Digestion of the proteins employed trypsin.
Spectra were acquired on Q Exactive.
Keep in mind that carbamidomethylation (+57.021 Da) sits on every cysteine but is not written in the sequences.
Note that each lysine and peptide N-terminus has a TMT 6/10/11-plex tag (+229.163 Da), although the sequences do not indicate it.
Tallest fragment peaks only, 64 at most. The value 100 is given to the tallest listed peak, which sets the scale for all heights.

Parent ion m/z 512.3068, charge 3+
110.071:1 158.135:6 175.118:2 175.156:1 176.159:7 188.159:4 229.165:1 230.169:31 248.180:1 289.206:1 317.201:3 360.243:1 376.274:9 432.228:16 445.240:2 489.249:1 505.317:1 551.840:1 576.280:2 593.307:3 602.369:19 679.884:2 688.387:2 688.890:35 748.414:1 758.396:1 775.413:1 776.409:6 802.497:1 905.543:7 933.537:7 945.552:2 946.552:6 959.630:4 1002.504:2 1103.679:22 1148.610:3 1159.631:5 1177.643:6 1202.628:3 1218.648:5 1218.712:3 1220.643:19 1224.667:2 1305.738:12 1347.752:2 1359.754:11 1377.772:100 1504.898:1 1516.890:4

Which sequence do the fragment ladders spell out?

Precursor record: m/z 512.3068 | charge 3+ | neutral mass 1533.899 Da.

Beginning at water plus a proton (19.018), read the y ions from the C-terminus:
y1 376.274: +357.256 = K(+229.16)
y2 505.317: +129.043 = E
y3 602.369: +97.052 = P
y4 959.630: +357.261 = K(+229.16)
y6 1103.679: +144.049 = a gap that fits G + S (order open)
y7 1218.712: +115.033 = D
The whole peptide (MH+) lies 316.19 above the last y ion, matching S with the terminal +229.16

b ions, from the N-terminus, starting at a proton (1.007):
b1 317.201: +316.194 = S with the terminal +229.16
b2 432.228: +115.027 = D
b3 489.249: +57.021 = G
b4 576.280: +87.031 = S
b5 933.537: +357.257 = K(+229.16)
b7 1159.631: +226.094 = a gap that fits E + P (order open)
From the last b ion up to MH+ less water: 357.26 = K(+229.16)

We match the spectrum to SDGSKPEK, calculated mass 1533.897 Da.

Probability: 0.99
Identified fragments: cleaved tag (230.169), a1 (289.206), b1 (317.201), y1 (376.274), b2 (432.228), b3 (489.249), y2 (505.317), b4 (576.280), y3 (602.369), a5 (905.543), b5 (933.537), y4 (959.630), y6 (1103.679), b7 (1159.631), y7 (1218.712)